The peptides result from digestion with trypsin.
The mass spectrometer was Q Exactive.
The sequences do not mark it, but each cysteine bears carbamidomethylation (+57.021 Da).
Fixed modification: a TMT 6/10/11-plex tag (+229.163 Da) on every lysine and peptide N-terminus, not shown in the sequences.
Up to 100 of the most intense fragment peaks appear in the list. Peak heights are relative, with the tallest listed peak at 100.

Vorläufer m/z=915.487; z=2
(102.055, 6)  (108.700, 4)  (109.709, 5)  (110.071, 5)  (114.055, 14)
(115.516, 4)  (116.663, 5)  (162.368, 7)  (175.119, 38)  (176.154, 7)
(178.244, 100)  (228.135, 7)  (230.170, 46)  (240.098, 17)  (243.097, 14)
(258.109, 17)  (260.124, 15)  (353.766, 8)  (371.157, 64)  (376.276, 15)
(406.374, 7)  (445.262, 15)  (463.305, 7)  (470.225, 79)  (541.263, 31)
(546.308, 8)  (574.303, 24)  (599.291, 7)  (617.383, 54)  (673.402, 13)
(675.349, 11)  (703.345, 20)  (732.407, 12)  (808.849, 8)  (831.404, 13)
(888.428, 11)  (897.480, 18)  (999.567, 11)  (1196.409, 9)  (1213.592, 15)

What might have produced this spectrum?
#1 SGAEEQGPIDGPSK - high, 99%

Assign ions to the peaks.
376.276 (y1 +K); 463.305 (y2 +S); 617.383 (y4 +GP); 732.407 (y5 +D); 999.567 (y8 +GPI); 445.262 (b3 +SGA); 574.303 (b4 +E); 703.345 (b5 +E); 831.404 (b6 +Q); 888.428 (b7 +G); 1213.592 (b10 +PID); 546.308 (a4); 675.349 (a5); 240.098 (internal-GAE-H2O); 258.109 (internal-GAE); 102.055 (imm(E)); 230.170 (tag ion)

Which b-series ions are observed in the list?
b3, b4, b5, b6, b7 and b10.